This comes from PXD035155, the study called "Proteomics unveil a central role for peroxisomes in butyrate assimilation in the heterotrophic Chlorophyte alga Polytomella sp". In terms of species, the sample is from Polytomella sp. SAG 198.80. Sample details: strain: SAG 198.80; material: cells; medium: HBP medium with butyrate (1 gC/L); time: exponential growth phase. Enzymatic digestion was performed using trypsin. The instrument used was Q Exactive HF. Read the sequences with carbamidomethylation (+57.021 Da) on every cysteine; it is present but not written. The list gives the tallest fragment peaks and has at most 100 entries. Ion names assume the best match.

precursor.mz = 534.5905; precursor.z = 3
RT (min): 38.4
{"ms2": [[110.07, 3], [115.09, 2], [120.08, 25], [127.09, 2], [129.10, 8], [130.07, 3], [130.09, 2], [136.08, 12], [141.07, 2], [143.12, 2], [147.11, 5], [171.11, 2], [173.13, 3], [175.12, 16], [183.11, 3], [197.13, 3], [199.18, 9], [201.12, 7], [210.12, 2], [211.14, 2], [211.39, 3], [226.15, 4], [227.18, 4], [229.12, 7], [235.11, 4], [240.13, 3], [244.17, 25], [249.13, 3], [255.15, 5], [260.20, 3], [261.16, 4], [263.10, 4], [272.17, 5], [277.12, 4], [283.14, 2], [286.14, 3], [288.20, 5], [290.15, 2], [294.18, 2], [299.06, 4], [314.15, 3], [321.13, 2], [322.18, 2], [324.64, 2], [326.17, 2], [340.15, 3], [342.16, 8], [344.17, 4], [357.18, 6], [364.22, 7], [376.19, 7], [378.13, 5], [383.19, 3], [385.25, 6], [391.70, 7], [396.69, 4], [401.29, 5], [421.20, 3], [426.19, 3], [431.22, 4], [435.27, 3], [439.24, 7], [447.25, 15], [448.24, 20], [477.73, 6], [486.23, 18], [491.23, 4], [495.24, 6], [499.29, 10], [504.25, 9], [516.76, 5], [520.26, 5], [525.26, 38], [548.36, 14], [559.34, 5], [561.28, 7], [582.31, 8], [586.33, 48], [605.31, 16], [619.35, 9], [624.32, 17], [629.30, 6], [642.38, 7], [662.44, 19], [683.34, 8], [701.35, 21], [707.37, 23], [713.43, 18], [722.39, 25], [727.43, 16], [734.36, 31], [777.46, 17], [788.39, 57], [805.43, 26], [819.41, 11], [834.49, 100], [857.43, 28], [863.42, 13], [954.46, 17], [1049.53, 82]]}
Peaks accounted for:
y1+ +R 175.12
y2+ +P 272.17
y3+ +L 385.25
y4+ +N 499.29
y5+ +S 586.33
y6+ +D 701.35
y7+ +S 788.39
b3+ +QVE 357.18
b4+ +F 504.25
y2-NH3+ 255.15
y6-H2O+ 683.34
b2-H2O+ 210.12
b3-NH3+ 340.15
b4-H2O+ 486.23
int VEF 376.19
imm. F 120.08
imm. Y 136.08
Potential peptides:
1) QVEFYFSDSNLPR, 0.99
Formula: C73H104N18O23 | Calculated mass: 1600.7522 Da | Error: -1.6 ppm | Matched intensity: 24% | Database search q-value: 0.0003 | Protein match: HTH La-type RNA-binding domain-containing protein (PPAR00522_LOCUS3553, A0A7S0YBD1) | Order taken from the database: Q1-E3, Y5-F6